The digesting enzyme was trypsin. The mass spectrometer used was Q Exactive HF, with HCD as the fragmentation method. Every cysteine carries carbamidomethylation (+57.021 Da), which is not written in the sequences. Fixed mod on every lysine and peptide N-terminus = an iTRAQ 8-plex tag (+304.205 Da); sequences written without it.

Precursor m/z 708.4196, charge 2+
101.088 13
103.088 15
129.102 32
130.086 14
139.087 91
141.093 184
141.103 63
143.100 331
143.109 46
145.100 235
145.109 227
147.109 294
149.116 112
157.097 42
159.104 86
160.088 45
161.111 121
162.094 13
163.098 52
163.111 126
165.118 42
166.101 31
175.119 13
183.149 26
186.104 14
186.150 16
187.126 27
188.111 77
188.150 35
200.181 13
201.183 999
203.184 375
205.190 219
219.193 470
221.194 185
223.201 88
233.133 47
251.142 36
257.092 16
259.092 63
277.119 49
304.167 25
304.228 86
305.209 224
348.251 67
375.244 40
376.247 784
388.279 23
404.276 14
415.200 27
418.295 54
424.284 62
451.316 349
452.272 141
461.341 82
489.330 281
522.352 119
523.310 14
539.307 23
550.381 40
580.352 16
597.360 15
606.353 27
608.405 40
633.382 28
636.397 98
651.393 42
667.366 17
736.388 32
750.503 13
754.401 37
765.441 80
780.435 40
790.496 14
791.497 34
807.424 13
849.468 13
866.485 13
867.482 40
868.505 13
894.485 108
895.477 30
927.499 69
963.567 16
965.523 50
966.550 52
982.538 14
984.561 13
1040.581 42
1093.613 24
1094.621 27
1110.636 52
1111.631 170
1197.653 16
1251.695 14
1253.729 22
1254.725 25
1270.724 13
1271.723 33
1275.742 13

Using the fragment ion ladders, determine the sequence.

The precursor ion at m/z 708.4196 carries charge 2+, so its neutral mass is 1414.825 Da.

Take water plus a proton (19.018) as the start and read the y series from the C-terminus:
y1 451.316: +432.298 = K(+304.21)
y2 522.352: +71.036 = A
y3 651.393: +129.041 = E
y4 780.435: +129.042 = E
y5 927.499: +147.064 = F
y6 1040.581: +113.082 = L/I
From: last y ion; to: whole peptide (MH+); difference: 375.25 = A with the terminal +304.21

From a start of one proton (1.007), the b ions read from the N-terminal end:
b1 376.247: +375.240 = A with the terminal +304.21
b2 489.330: +113.083 = L/I
b3 636.397: +147.067 = F
b4 765.441: +129.044 = E
b5 894.485: +129.044 = E
b6 965.523: +71.038 = A
MH+ minus water minus the last b ion: 432.30 = K(+304.21)

This spectrum was matched to AIFEEAK, which has a computed mass of 1414.828 Da. Telling L from I takes more than these masses.

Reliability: secure
Ion assignments:
376.247  b1
451.316  y1
489.330  b2
305.209  whole tag
522.352  y2
894.485  b5
636.397  b3
461.341  a2
765.441  b4
927.499  y5
348.251  a1
965.523  b6
651.393  y3
1040.581  y6
780.435  y4
608.405  a3
633.382  y3-H2O
866.485  a5